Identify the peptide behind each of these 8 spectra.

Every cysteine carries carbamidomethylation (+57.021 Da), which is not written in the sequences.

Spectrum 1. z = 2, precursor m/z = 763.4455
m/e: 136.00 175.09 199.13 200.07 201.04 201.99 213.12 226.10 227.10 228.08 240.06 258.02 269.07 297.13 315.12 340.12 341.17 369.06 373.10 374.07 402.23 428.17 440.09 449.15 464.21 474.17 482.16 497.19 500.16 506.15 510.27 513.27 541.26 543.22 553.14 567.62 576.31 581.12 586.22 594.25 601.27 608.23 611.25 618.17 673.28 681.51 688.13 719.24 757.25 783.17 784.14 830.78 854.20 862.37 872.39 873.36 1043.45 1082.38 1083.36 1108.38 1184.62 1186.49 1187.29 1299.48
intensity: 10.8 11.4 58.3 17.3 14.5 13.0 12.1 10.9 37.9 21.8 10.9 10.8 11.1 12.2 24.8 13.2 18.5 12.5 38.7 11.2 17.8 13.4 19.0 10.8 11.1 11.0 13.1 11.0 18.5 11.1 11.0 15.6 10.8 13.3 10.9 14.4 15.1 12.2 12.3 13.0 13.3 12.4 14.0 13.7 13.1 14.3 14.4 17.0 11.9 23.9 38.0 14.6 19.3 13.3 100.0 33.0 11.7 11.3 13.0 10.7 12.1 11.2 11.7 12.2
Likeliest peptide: LILSNIPTVTTPEK
How sure: highly likely, 90%
Also possible: none
Annotated peaks: 373.10 (y3), 474.17 (y4), 872.39 (y8), 1186.49 (y11), 1299.48 (y12), 227.10 (b2), 340.12 (b3), 541.26 (b5), 258.02 (y2-H2O), 199.13 (a2), 513.27 (a5), 374.07 (y3 iso1), 873.36 (y8 iso1)

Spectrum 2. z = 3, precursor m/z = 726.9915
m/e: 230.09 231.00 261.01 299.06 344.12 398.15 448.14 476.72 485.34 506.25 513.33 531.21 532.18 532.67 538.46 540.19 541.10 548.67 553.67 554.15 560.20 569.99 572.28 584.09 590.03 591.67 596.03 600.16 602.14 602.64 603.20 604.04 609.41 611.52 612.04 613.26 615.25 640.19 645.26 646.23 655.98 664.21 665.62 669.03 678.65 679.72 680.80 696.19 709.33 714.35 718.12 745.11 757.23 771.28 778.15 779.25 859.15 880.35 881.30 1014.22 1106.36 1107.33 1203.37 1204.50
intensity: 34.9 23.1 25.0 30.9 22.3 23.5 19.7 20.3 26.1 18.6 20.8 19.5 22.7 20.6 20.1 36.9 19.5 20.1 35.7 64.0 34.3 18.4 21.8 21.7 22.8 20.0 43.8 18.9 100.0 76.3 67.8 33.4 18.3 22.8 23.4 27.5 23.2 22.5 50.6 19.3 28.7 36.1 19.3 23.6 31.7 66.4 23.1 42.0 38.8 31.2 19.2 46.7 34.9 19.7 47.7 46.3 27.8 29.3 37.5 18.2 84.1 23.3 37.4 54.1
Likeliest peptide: TQTSPNSPYPPETDESLCR
How sure: highly likely, 90%
Also possible: none
Annotated peaks: 448.14 (y3), 664.21 (y5), 779.25 (y6), 880.35 (y7), 1106.36 (y9), 554.15 (y9++), 1203.37 (y10), 602.14 (y10++), 881.30 (y15++), 230.09 (b2), 1107.33 (y9 iso1)

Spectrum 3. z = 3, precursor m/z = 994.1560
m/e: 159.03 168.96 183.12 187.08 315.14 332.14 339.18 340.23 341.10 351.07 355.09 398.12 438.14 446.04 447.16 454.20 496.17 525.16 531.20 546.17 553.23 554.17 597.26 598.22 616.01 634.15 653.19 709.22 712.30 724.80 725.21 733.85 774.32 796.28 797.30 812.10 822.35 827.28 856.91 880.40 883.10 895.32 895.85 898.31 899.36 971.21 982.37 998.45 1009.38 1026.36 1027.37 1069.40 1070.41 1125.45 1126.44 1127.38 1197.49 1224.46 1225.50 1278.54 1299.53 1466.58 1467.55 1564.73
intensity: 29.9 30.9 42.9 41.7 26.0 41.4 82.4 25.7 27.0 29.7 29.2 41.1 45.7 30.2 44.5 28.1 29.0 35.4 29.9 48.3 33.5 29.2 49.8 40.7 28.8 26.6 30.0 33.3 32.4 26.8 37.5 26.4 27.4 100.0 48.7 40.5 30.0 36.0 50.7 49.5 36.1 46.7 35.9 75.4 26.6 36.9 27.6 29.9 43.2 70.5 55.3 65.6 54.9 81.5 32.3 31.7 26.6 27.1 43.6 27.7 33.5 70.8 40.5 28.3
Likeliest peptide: GEGAAM(ox)M(ox)PIAGGELTPIQVVQADDTAHLR
How sure: highly likely, 90%
Also possible: none
Annotated peaks: 496.17 (y4), 597.26 (y5), 712.30 (y6), 827.28 (y7), 898.31 (y8), 1026.36 (y9), 1125.45 (y10), 733.85 (y13++), 982.37 (y18++), 187.08 (b2), 315.14 (b4), 1278.54 (b26++), 168.96 (b2-H2O), 159.03 (a2), 1224.46 (y11 or y23++), 899.36 (y8 iso1), 1027.37 (y9 iso1), 1126.44 (y10 iso1)

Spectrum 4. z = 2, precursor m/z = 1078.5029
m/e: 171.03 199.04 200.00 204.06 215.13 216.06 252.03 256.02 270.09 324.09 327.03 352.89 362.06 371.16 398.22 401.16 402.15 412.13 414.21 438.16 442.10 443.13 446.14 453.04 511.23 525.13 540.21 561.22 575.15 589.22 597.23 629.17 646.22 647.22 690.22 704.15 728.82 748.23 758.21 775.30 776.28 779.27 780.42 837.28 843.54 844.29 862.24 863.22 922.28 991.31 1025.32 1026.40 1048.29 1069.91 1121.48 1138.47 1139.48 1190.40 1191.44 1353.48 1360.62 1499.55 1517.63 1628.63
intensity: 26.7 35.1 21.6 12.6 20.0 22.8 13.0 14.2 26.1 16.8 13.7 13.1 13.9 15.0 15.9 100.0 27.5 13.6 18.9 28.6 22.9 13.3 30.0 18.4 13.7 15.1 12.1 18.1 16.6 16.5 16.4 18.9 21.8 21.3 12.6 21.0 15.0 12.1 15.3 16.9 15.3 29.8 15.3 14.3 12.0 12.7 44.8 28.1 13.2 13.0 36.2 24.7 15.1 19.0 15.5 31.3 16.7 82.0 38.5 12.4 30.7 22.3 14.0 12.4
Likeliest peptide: TNPTGWFDVLYSEAEGNAGK
How sure: almost certain, 99%
Also possible: none
Annotated peaks: 204.06 (y2), 446.14 (y5), 575.15 (y6), 646.22 (y7), 775.30 (y8), 862.24 (y9), 1025.32 (y10), 1138.47 (y11), 1499.55 (y14), 843.54 (y15++), 922.28 (y17++), 216.06 (b2), 414.21 (b4), 371.16 (y4-H2O), 758.21 (y8-NH3), 844.29 (y9-H2O), 199.04 (b2-NH3), 453.04 (b5-H2O), 629.17 (y7-NH3 or a6), 863.22 (y9 iso1), 1026.40 (y10 iso1), 1139.48 (y11 iso1)

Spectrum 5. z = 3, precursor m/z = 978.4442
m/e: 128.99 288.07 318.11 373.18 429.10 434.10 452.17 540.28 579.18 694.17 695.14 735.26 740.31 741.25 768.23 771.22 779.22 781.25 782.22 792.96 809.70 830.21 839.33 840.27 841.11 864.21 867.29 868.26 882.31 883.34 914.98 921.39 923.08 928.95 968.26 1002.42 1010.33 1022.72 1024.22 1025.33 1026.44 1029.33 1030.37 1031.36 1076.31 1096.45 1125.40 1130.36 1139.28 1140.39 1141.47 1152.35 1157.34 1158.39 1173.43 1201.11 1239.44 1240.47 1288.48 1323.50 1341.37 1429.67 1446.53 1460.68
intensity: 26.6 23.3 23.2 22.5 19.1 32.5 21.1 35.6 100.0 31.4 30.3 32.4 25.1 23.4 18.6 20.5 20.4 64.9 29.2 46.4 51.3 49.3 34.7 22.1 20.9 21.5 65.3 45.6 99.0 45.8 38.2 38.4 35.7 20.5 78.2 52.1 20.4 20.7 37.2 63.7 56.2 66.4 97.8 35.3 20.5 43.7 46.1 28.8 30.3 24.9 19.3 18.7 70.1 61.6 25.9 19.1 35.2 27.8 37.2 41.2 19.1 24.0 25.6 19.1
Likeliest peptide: RNYYNGVTGVDTFGTMQFTSDFQER
How sure: almost certain, 99%
Also possible: none
Annotated peaks: 579.18 (y4), 694.17 (y5), 781.25 (y6), 882.31 (y7), 1029.33 (y8), 1157.34 (y9), 1288.48 (y10), 1446.53 (y12), 434.10 (b3), 768.23 (b6), 867.29 (b7), 968.26 (b8), 1025.33 (b9), 1239.44 (b11), 864.21 (y7-H2O), 735.26 (b13-H2O++), 128.99 (a1), 740.31 (a6), 782.22 (y6 iso1), 868.26 (b7 iso1), 883.34 (y7 iso1), 1158.39 (y9 iso1), 1240.47 (b11 iso1)

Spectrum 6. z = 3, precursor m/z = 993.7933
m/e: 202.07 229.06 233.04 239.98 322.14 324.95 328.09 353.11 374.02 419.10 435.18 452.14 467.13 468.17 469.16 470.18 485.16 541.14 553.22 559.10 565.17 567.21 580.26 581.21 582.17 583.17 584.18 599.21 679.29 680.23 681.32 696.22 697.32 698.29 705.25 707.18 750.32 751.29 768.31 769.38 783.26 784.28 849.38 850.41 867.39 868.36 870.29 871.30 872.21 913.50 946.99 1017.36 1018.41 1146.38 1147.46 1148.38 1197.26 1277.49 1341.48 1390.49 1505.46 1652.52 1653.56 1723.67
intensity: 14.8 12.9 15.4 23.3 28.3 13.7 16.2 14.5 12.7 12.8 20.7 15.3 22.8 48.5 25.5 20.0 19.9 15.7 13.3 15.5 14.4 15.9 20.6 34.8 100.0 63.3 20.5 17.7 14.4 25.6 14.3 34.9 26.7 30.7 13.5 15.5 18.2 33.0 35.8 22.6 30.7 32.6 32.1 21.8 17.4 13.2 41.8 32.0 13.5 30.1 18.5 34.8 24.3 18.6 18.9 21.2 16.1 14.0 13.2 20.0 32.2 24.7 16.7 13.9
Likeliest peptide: QQIDLVAVSGGSTAFDDEEFSSNPYRF
How sure: almost certain, 98%
Also possible: none
Annotated peaks: 322.14 (y2), 582.17 (y4), 696.22 (y5), 783.26 (y6), 870.29 (y7), 1017.36 (y8), 1146.38 (y9), 1390.49 (y11), 1505.46 (y12), 1652.52 (y13), 1723.67 (y14), 768.31 (b7), 867.39 (b8), 565.17 (y4-NH3), 239.98 (b2-NH3), 353.11 (b3-NH3), 580.26 (b5-H2O), 581.21 (b5-NH3), 679.29 (b6-H2O), 680.23 (b6-NH3), 750.32 (b7-H2O), 751.29 (b7-NH3), 849.38 (b8-H2O), 229.06 (a2), 467.13 (b4-H2O or y3-H2O), 468.17 (b4-NH3 or y3-NH3), 485.16 (y3 or b4), 681.32 (b6-NH3 iso1), 769.38 (b7 iso1), 850.41 (b8-H2O iso1), 1018.41 (y8 iso1), 1653.56 (y13 iso1)

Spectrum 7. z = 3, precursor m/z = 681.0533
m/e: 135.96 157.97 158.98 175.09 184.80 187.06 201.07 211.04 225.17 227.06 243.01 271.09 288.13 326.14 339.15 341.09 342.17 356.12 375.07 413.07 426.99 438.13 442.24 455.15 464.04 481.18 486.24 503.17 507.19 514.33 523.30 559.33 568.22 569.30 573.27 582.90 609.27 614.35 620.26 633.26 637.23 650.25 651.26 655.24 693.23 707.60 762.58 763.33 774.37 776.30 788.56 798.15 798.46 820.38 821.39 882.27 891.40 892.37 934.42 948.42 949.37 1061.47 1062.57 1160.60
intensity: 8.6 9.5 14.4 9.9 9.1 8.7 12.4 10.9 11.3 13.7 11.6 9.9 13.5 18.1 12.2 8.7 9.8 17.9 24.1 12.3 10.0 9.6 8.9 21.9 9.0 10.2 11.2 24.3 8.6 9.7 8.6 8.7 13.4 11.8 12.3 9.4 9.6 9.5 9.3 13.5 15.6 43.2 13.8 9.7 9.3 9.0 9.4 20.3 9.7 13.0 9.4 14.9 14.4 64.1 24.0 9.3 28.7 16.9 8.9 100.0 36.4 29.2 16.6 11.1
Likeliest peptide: LNQVLSPEVLGAGLFQSIR
How sure: almost certain, 99%
Also possible: none
Annotated peaks: 175.09 (y1), 288.13 (y2), 375.07 (y3), 503.17 (y4), 650.25 (y5), 763.33 (y6), 820.38 (y7), 891.40 (y8), 948.42 (y9), 1061.47 (y10), 1160.60 (y11), 356.12 (b3), 455.15 (b4), 568.22 (b5), 655.24 (b6), 934.42 (b18++), 157.97 (y1-NH3), 271.09 (y2-NH3), 633.26 (y5-NH3), 211.04 (b2-NH3), 438.13 (b4-NH3), 637.23 (b6-H2O), 651.26 (y5 iso1), 821.39 (y7 iso1), 892.37 (y8 iso1), 949.37 (y9 iso1), 1062.57 (y10 iso1)

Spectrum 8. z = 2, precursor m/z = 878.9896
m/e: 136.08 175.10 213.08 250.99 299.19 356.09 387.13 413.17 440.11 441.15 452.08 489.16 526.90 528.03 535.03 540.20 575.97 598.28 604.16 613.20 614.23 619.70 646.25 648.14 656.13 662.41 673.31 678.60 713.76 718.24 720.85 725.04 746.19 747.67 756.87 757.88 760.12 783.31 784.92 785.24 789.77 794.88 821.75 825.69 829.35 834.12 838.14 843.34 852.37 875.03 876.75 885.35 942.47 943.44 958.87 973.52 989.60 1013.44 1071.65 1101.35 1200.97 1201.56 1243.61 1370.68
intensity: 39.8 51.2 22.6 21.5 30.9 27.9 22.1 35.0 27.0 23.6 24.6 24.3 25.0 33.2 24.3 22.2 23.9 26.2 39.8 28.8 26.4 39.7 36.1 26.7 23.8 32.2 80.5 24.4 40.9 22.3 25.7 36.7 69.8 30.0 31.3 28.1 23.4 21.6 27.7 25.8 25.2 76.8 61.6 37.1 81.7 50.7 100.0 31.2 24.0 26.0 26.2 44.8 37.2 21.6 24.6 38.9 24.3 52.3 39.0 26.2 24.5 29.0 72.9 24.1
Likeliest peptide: AALNAVVEYGRPEVIR
How sure: highly likely, 90%
Also possible: none
Annotated peaks: 175.10 (y1), 387.13 (y3), 613.20 (y5), 989.60 (y8), 843.34 (y15++), 540.20 (b6), 1370.68 (b13), 136.08 (imm. Y)

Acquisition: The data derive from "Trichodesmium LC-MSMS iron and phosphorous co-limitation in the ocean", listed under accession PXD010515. Taxonomy: Trichodesmium erythraeum IMS101. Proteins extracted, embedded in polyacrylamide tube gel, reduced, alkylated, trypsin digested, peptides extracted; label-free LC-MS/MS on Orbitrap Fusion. The sample: strain: IMS101. Cleaved with trypsin. Acquired on Orbitrap Fusion. MS2 resolution: low (0.5 m/z tolerance).